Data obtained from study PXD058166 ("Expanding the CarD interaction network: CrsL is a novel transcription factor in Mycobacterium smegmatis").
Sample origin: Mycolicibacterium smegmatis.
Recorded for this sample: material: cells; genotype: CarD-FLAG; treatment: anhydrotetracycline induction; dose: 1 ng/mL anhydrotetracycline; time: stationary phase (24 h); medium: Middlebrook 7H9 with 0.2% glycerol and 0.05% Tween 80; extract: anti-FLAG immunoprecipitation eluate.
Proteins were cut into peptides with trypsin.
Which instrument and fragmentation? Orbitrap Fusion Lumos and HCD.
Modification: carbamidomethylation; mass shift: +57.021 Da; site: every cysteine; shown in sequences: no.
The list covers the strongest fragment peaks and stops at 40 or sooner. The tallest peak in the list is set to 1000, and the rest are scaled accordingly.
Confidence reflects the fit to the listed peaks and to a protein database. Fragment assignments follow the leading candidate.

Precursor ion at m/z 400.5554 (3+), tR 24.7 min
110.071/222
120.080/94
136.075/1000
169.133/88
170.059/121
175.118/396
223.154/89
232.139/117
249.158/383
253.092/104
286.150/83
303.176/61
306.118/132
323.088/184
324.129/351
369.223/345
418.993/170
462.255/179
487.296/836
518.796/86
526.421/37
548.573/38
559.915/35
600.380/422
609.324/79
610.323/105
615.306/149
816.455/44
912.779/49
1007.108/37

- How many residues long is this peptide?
  10 residues.

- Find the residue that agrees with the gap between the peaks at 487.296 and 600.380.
  Between the peaks lies a gap of 113.084, matching leucine or isoleucine (L/I), for which the residue mass is 113.084.

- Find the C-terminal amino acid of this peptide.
  Arginine (R).

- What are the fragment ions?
  - y1, 175.118
- y2, 303.176
- y4, 487.296
- y5, 600.380
- y6(2+), 369.223
- y8(2+), 462.255
- y9(2+), 518.796
- y2-17, 286.150
- a2, 249.158
- internal-DH, 253.092
- internal-ADH, 324.129
- H immonium, 110.071
- Y immonium, 136.075

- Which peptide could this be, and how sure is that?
  YIADHIAIQR
Confidence: 0.99

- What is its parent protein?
  Flavin-containing monooxygenase FMO (MSMEI_1641, I7FGZ2), residues 398 to 407.

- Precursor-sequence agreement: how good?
  Error in ppm: -1.2 (calculated m/z 400.5559).

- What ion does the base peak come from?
  The signal at m/z 136.075 corresponds to Y immonium, namely the immonium ion of tyrosine.

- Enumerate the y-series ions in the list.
  y1, y2, y4, y5, y6, y8 and y9.